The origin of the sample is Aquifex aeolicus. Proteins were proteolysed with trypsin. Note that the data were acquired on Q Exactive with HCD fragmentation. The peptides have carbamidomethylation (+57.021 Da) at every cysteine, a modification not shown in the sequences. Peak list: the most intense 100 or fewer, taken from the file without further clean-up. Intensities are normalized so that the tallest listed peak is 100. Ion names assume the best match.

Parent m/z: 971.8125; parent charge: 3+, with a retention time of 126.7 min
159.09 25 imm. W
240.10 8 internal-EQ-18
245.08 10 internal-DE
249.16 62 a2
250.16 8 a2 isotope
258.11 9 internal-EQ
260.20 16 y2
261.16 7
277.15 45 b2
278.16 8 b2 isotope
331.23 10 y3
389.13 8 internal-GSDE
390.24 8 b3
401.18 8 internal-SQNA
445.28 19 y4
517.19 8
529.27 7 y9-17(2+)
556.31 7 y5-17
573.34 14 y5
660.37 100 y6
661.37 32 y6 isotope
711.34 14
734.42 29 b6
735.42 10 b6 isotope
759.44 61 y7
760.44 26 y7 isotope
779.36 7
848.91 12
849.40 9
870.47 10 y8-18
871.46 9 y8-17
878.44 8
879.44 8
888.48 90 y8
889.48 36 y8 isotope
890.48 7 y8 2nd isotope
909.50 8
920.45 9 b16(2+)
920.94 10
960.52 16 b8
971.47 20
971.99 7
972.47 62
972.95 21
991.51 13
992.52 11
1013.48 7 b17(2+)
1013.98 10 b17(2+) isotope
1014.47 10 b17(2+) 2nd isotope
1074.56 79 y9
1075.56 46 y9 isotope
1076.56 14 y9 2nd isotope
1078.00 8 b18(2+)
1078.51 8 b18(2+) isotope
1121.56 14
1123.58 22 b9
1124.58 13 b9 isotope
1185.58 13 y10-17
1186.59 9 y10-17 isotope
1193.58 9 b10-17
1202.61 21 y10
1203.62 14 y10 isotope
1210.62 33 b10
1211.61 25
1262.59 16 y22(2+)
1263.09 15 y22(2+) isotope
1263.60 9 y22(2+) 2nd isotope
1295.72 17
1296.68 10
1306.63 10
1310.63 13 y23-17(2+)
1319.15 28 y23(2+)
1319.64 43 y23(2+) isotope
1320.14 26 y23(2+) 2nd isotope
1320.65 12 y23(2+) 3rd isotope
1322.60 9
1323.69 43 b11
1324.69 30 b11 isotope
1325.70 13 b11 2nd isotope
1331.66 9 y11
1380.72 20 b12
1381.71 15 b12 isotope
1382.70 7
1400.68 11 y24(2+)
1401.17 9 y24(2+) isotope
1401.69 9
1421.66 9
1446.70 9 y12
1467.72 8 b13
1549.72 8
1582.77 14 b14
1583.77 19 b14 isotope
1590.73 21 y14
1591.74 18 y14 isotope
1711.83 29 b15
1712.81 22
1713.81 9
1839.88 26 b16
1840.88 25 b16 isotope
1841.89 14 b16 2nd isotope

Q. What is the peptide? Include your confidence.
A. IYLSTRPEYSIGSDEQWEVSQNALK [high, 99%]

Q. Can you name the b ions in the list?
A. b2, b3, b6, b8, b9, b10, b11, b12, b13, b14, b15, b16, b17 and b18.